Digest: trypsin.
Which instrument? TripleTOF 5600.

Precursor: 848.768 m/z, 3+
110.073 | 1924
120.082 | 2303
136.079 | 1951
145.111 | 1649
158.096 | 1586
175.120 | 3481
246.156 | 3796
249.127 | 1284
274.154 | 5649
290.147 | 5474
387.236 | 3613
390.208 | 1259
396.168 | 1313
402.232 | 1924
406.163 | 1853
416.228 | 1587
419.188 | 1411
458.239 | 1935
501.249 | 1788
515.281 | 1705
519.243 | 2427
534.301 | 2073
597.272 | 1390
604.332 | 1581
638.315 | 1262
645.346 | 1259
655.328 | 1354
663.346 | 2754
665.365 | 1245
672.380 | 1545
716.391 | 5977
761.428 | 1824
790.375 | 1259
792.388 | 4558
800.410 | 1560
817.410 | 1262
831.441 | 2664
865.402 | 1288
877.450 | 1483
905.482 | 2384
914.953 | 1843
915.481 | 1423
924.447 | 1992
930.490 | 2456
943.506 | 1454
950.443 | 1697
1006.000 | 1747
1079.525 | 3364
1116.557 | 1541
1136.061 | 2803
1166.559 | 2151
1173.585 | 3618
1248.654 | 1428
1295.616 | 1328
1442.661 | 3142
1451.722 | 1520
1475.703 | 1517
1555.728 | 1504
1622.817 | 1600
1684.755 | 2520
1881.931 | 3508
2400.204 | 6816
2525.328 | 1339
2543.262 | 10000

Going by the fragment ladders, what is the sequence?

With a charge of 3+, the precursor at m/z 848.768 amounts to 2543.282 Da as a neutral molecule.

y ladder, starting at 19.018 for water plus a proton, read from the C-terminus:
y1 175.120: +156.102 = R
y2 290.147: +115.027 = D
y3 419.188: +129.041 = E
y5 645.346: +226.158 = maybe L/I + L/I
y6 716.391: +71.045 = A
y8 930.490: +214.099 = maybe D + V; order not shown
y(n) 1116.557: +186.067 = maybe W, or A + D, or E + G; order not shown
y(n) 1173.585: +57.028 = G
y(n) 1881.931: +708.346 = a gap, not read here
Last y ion to MH+: 662.36 = a gap, not read here

The b series is read from the N-terminus and starts from a proton (1.007):
b1 274.154: +273.147 = E with the terminal +144.10
b2 387.236: +113.082 = L/I
b3 534.301: +147.065 = F
b4 663.346: +129.045 = E
b5 792.388: +129.042 = E
b6 905.482: +113.094 = L/I

From b 905.482, y 1173.585 and the neutral mass: 466.23 = a gap, not read here

Reading, N- to C-terminus: (itraq4)-ELFEEL[466.23]G[186.067][214.099]A[226.158]EDR (unresolved stretches are given as masses). L = Leu or Ile.

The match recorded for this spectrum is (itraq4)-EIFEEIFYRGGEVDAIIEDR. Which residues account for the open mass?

FYR accounts for the 466.23 gap (calc. 466.233).
GE accounts for the 186.067 gap (calc. 186.064).
VD accounts for the 214.099 gap (calc. 214.095).
II accounts for the 226.158 gap (calc. 226.168).
Its calculated mass is 2543.267 Da, and the precursor gives 2543.282.

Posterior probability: 99%
Annotation: y1 (175.120), y2 (290.147), y3 (419.188), y5 (645.346), y6 (716.391), y8 (930.490), y10 (1116.557), y11 (1173.585), y16 (1881.931), y17++ (1006.000), y18++ (1079.525), y19++ (1136.061), b1 (274.154), b2 (387.236), b3 (534.301), b4 (663.346), b5 (792.388), b6 (905.482), b14++ (914.953), y13-NH3 (1475.703), a1 (246.156), int(FEE) (406.163), int(IFEE) (519.243), F immonium (120.082), cleaved tag (145.111)